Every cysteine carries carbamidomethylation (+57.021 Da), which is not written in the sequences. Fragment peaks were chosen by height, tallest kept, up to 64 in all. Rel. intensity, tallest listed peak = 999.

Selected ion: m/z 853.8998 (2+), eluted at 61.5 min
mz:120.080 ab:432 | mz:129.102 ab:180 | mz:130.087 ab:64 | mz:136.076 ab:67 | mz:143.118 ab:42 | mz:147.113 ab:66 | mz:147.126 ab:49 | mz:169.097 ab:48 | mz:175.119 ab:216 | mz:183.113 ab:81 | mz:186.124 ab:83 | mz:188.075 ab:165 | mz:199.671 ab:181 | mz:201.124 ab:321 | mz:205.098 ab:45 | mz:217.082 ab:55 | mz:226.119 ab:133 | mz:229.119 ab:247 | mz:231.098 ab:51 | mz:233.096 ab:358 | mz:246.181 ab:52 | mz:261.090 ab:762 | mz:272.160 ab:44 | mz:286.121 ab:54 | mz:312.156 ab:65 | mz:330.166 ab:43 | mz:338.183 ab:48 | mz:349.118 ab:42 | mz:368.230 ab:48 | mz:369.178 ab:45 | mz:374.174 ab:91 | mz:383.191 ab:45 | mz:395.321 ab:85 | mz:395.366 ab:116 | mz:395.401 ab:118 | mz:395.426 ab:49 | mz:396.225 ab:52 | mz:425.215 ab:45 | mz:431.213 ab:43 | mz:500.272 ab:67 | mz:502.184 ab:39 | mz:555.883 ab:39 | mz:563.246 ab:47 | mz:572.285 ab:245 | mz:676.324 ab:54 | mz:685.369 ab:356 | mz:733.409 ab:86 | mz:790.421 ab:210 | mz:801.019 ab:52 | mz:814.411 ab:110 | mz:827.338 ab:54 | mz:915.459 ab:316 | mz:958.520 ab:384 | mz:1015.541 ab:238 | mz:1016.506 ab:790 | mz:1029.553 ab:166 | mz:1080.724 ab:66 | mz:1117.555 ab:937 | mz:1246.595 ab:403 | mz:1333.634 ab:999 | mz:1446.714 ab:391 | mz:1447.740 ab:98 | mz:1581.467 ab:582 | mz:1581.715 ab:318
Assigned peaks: 175.12: y1+ +R, 338.18: y2+ +Y, 425.22: y3+ +S, 572.29: y4+ +F, 685.37: y5+ +I, 814.41: y6+ +E, 915.46: y7+ +T, 1016.51: y8+ +T, 1117.56: y9+ +T, 1246.60: y10+ +E, 1333.63: y11+ +S, 1446.71: y12+ +L, 261.09: b2+ +ME, 374.17: b3+ +L, 233.10: a2+, 183.11: internal-LS-H2O, 201.12: internal-LS, 217.08: internal-SE, 231.10: internal-ET, 312.16: internal-ELS-H2O, 330.17: internal-ELS, 431.21: internal-LSET, 120.08: F immonium, 136.08: Y immonium
Best hit: MELSETTTEIFSYR
Chance of being right: 0.99
Elemental formula: C74H115N17O27S
Monoisotopic mass: 1705.7869 Da
Precursor mass error: -1.1 ppm
Bond coverage: 12 of 13

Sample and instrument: Sample source (organism): Schistosoma mansoni. The digesting enzyme was trypsin.